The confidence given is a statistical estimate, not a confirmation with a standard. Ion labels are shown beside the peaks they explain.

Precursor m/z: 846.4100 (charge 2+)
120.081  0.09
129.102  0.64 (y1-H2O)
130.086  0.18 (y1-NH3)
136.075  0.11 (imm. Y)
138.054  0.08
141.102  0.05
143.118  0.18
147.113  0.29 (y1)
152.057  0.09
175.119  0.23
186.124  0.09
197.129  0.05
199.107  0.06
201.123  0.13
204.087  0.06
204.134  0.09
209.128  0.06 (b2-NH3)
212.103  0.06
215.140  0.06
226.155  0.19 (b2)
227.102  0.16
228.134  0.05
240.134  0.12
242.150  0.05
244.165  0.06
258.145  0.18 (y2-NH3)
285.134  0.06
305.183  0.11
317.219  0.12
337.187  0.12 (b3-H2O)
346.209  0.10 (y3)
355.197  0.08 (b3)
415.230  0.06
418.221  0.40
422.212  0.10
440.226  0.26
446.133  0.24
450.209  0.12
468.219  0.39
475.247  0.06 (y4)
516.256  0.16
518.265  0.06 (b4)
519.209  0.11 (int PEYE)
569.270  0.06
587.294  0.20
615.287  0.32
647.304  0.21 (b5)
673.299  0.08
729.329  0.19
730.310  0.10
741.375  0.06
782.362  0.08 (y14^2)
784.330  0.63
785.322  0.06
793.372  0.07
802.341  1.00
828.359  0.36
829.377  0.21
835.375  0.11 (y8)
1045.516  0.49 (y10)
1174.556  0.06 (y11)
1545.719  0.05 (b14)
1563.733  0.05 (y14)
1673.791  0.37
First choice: KPEYEPIGSTDEAQK
Match confidence: firm, 99%
Elemental formula: C73H114N18O28 | Calculated mass: 1690.8050 Da | From protein: ADP-ribosylation factor GTPase-activating protein 3 (Arfgap3, Q9D8S3) | Organism: Mus musculus | Measured neutral mass: 1690.805 Da | Order not fixed by the main ion series: P6-I7, G8-D11, A13-Q14

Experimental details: The sample is from Mus musculus. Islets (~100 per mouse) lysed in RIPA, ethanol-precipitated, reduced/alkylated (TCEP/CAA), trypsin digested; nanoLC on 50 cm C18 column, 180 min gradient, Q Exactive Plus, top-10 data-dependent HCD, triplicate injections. Recorded for this sample: strain: NOD; material: pancreatic islets. enzyme=trypsin. Fragments with a clear isotope pattern were recalculated as singly charged ions.